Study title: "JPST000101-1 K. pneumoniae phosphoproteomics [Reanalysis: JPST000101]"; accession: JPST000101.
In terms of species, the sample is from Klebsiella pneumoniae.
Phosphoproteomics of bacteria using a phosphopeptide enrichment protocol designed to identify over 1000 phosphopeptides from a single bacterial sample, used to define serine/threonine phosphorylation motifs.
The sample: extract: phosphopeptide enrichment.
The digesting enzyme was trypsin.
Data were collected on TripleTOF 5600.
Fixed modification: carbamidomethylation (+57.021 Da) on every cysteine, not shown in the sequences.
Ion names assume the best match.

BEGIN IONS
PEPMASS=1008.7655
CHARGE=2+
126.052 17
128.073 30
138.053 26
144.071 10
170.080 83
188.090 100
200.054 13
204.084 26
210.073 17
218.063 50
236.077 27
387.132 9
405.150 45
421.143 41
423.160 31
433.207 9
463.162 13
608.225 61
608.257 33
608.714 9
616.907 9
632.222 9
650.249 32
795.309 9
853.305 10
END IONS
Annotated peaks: none made
Best match: not identified
Observed mass: 2015.516 Da